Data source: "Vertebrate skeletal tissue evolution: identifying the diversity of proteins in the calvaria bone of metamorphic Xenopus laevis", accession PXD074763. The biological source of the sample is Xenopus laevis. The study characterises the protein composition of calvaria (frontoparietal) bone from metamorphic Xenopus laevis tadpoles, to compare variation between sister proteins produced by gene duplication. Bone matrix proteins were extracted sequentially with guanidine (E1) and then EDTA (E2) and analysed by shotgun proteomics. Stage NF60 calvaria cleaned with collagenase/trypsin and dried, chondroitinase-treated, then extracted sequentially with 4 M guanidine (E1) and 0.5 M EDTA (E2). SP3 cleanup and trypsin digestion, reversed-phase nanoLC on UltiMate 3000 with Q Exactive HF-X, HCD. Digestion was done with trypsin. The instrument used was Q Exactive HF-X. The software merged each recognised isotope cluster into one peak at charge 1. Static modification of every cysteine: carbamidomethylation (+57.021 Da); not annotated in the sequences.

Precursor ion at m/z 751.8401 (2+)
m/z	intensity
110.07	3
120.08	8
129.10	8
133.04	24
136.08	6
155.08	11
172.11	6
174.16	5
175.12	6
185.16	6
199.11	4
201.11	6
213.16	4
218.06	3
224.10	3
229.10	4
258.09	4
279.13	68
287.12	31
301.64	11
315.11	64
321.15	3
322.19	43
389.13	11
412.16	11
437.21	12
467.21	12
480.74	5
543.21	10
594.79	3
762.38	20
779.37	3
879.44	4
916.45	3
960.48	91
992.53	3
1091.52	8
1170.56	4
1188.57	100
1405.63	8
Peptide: PGCPMPTPLDDFR - almost certain, 99%
Mods: only the fixed ones; Formula: C65H99N17O20S2; Theoretical neutral mass: 1501.6694 Da; Precursor error: -2.5 ppm; Matched intensity: 77%; Bonds covered: 9 of 12; Measured neutral mass: 1501.666 Da; Termini: one end was not made by the enzyme; Order taken from the database: P6-T7, P8-D10
Marked peaks:
- 175.12: y1
- 322.19: y2
- 437.21: y3
- 762.38: y6
- 960.48: y8
- 480.74: y8²⁺
- 1091.52: y9
- 1188.57: y10
- 594.79: y10²⁺
- 1405.63: y12
- 155.08: b2
- 315.11: b3
- 412.16: b4
- 543.21: b5
- 1170.56: y10-H2O
- 287.12: a3
- 199.11: internal PT
- 201.11: internal PM-CO
- 218.06: internal GC
- 229.10: internal PM
- 258.09: internal CP
- 389.13: internal CPM
- 120.08: imm F
- 133.04: imm C(cam)